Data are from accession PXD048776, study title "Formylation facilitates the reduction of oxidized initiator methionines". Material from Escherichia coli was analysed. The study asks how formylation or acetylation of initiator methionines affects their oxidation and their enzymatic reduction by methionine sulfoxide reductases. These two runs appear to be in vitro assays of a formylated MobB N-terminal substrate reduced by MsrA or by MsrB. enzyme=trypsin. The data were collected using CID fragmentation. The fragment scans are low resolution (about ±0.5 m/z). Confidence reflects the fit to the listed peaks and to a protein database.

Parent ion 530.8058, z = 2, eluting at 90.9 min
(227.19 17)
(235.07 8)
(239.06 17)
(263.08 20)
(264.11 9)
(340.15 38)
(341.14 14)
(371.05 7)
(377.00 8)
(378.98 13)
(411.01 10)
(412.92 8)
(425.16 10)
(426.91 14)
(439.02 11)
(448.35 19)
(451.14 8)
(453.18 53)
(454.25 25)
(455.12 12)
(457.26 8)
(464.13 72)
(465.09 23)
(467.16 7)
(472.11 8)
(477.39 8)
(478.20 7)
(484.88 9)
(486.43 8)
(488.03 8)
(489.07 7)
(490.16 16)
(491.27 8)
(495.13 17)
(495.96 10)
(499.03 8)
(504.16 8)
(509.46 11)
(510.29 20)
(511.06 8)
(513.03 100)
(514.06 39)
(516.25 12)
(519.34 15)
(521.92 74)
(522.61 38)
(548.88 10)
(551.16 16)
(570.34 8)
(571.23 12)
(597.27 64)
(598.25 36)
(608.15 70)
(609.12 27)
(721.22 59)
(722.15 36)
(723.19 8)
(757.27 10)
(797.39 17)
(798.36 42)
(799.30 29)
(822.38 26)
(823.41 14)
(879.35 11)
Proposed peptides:
1) LLILGSGPAGY 0.99
Modified residues: none | Elemental formula: C50H81N11O14 | Theoretical neutral mass: 1059.5964 Da | Precursor mass error: +0.6 ppm | Intensity explained: 47% | Cleavages seen: 7 of 10 | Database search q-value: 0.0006 | Protein match: Thioredoxin reductase (trxB, P0A9P5) | Position in protein: 9-19 | Protein's organism: Escherichia coli | Precursor neutral mass: 1059.597 Da | Termini: one end was not made by the enzyme | Order not shown by the fragments: G7-A9
Ion assignments: 227.19 -> b2, 239.06 -> y2, 340.15 -> b3, 425.16 -> a4, 453.18 -> b4, 464.13 -> y5, 465.09 -> y5 isotope, 510.29 -> b5, 521.92 -> p-H2O 2+, 551.16 -> y6, 597.27 -> b6, 608.15 -> y7, 609.12 -> y7 isotope, 721.22 -> y8, 722.15 -> y8 isotope, 822.38 -> b9, 823.41 -> b9 isotope, 879.35 -> b10